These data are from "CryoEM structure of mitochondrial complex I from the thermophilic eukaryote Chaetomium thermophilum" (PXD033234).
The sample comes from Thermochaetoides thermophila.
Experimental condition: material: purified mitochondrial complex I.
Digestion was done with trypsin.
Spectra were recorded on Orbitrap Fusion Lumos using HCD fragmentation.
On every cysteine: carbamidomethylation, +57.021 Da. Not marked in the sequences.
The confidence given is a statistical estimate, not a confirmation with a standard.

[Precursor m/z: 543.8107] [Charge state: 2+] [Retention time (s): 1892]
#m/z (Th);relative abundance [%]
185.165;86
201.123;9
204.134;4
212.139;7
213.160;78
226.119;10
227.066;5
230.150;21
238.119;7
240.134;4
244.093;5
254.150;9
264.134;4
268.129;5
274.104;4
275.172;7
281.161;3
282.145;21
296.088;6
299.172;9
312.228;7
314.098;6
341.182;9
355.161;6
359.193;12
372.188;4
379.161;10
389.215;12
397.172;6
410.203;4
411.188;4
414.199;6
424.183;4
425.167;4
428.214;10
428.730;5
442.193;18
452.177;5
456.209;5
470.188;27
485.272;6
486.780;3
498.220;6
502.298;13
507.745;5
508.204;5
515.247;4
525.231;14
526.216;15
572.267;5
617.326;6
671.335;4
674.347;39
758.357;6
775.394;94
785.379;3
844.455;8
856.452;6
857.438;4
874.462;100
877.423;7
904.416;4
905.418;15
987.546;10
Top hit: VLVTGDLNAGK
Certainty: high, 99%
Modified residues: none
Monoisotopic mass: 1085.6081 Da
Intensity explained: 60%
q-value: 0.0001
Protein match: Transmembrane GTPase-like protein (CTHT_0026580, G0S6K9)
Protein positions: 307-317
Protein's organism: Chaetomium thermophilum
Observed mass: 1085.607 Da
Fragment annotation:
- a2, 185.165
- internal VT, 201.123
- y2, 204.134
- b2, 213.160
- internal TGD, 274.104
- y3, 275.172
- internal LNA, 299.172
- b3, 312.228
- y4-17, 372.188
- y4, 389.215
- internal DLNA, 414.199
- y9-18(2+), 428.730
- y5-17, 485.272
- y5, 502.298
- y6, 617.326
- y7, 674.347
- y8, 775.394
- y9-18, 856.452
- y9-17, 857.438
- y9, 874.462
- y10, 987.546